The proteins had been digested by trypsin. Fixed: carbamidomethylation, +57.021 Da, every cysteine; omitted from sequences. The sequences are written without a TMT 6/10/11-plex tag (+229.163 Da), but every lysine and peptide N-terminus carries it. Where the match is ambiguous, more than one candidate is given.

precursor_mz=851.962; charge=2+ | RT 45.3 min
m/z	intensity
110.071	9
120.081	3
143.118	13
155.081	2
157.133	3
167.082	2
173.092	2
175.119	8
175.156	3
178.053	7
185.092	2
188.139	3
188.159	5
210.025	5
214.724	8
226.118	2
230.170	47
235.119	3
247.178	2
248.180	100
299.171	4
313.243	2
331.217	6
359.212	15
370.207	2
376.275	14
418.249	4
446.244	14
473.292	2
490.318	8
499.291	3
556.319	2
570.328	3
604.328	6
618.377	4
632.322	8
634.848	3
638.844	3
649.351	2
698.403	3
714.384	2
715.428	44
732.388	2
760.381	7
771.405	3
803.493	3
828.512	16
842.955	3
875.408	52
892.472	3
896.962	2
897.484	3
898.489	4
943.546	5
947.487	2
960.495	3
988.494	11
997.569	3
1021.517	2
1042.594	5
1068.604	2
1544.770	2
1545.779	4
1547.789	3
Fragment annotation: int(PQ) at 226.118, intact tag at 230.170, a1 at 331.217, b1 at 359.212, y1 at 376.275, a2 at 418.249, b2 at 446.244, y2-NH3 at 473.292, y2 at 490.318, a3 at 604.328, y3 at 618.377, b3 at 632.322, y4-NH3 at 698.403, y4 at 715.428, a4 at 732.388, b4 at 760.381, y5 at 828.512, precursor-H2O++ at 842.955, b5 at 875.408, y6 at 943.546, a6 at 960.495, b6 at 988.494
Best match: ESWQDLPQNK (99%)
Modified residues: only the fixed ones
Cleavages seen: 9 of 9
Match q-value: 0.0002
Measured neutral mass: 1701.909 Da
Residues the ladder does not order: none